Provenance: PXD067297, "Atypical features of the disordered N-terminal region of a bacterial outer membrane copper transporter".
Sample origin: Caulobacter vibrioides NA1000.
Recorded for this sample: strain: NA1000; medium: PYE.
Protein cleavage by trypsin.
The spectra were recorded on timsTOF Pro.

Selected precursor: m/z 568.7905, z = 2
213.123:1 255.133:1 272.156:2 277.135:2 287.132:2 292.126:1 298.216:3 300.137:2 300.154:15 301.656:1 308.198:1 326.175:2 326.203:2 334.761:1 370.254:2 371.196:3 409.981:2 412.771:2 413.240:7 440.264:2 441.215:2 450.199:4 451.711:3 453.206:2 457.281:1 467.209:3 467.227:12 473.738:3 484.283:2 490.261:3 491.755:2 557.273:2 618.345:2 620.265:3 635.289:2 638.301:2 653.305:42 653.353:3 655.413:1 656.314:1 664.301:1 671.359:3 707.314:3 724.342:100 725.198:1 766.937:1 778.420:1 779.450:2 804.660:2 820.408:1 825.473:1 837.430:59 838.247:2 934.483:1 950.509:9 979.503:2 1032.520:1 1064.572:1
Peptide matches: {"DALIAWYER": "99%"}
Molecular formula: C53H77N13O15 | Calculated monoisotopic mass: 1135.5662 Da | Intensity explained: 76% | Backbone bonds with an ion: 5 of 8 | From protein: Acetyltransferase (CCNA_00914, A0A0H3C5W8) | Position in protein: 131-139 | Species: Caulobacter vibrioides
Fragment matches:
213.123 1 ?
255.133 1 ?
272.156 2 a3
277.135 2 ?
287.132 2 y2-17
292.126 1 ?
298.216 3 ?
300.137 2 ?
300.154 15 b3
301.656 1 ?
308.198 1 ?
326.175 2 ?
326.203 2 ?
334.761 1 ?
370.254 2 ?
371.196 3 ?
409.981 2 ?
412.771 2 ?
413.240 7 b4
440.264 2 ?
441.215 2 ?
450.199 4 y3-17
451.711 3 ?
453.206 2 ?
457.281 1 ?
467.209 3 ?
467.227 12 y3
473.738 3 ?
484.283 2 b5
490.261 3 ?
491.755 2 ?
557.273 2 ?
618.345 2 ?
620.265 3 ?
635.289 2 y4-18
638.301 2 ?
653.305 42 y4
653.353 3 ?
655.413 1 ?
656.314 1 ?
664.301 1 ?
671.359 3 ?
707.314 3 y5-17
724.342 100 y5
725.198 1 ?
766.937 1 ?
778.420 1 ?
779.450 2 ?
804.660 2 ?
820.408 1 y6-17
825.473 1 ?
837.430 59 y6
838.247 2 ?
934.483 1 ?
950.509 9 y7
979.503 2 ?
1032.520 1 ?
1064.572 1 ?